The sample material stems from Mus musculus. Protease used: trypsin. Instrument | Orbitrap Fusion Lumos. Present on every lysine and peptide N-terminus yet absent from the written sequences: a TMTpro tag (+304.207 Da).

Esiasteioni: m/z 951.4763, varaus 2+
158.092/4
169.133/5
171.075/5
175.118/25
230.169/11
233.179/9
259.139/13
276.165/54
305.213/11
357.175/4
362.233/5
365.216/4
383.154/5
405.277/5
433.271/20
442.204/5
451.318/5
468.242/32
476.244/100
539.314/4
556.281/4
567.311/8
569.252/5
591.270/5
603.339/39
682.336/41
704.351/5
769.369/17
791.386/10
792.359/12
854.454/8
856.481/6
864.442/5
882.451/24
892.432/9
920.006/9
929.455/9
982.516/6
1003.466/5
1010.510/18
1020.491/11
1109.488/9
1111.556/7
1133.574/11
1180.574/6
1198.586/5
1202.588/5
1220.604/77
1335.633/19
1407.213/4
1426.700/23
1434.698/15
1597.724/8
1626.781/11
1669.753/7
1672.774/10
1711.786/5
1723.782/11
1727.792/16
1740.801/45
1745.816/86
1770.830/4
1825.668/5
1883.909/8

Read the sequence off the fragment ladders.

A precursor at m/z 951.4763 with charge 2+ means a neutral mass of 1900.938 Da.

The y-ion series, read from the C-terminus, with a start of 19.018 (water plus a proton):
y1 175.118: +156.100 = R
y2 276.165: +101.047 = T
y4 476.244: +200.079 = a gap that may be A + E, or C + P (this step gives no order)
y5 591.270: +115.026 = D
y6 704.351: +113.081 = L/I
y7 791.386: +87.035 = S
y8 892.432: +101.046 = T
y9 1020.491: +128.059 = Q
y10 1133.574: +113.083 = L/I
y11 1220.604: +87.030 = S
y12 1335.633: +115.029 = D
y13 1434.698: +99.065 = V
Delta mass, final y ion to intact peptide (MH+): 467.25 = M(+31.99) with the terminal +304.21

For the b series, read from the N-terminus and start from a proton (1.007):
b1 468.242: +467.235 = M(+31.99) with the terminal +304.21
b2 567.311: +99.069 = V
b3 682.336: +115.025 = D
b4 769.369: +87.033 = S
b5 882.451: +113.082 = L/I
b6 1010.510: +128.059 = Q
b7 1111.556: +101.046 = T
b8 1198.586: +87.030 = S
b10 1426.700: +228.114 = a gap that may be D + L/I, or E + V (this step gives no order)
b12 1626.781: +200.081 = a gap that may be A + E, or C + P (this step gives no order)
Spacing between the final b ion and MH+ minus water: 257.15 = a gap that may be R + T (this step gives no order)

These steps get as far as M[+31.9898]VDSLQTSLD{200.081}TR, leaving the gaps open. Each L may be isoleucine.

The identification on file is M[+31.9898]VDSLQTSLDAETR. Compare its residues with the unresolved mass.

200.081 = AE (calculated 200.080)
The peptide's calculated mass is 1900.937 Da.

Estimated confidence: high
Peak identities:
y1-NH3: 158.092
y1: 175.118
y2-NH3: 259.139
y2: 276.165
cleaved tag: 305.213
b1: 468.242
y4: 476.244
a2: 539.314
b2: 567.311
y5: 591.270
b3: 682.336
y6: 704.351
b4: 769.369
y7: 791.386
a5: 854.454
b5-H2O: 864.442
b5: 882.451
y8: 892.432
a6: 982.516
y9-NH3: 1003.466
b6: 1010.510
y9: 1020.491
b7: 1111.556
y10: 1133.574
b8-H2O: 1180.574
b8: 1198.586
y11-H2O: 1202.588
y11: 1220.604
y12: 1335.633
b10: 1426.700
y13: 1434.698
b12: 1626.781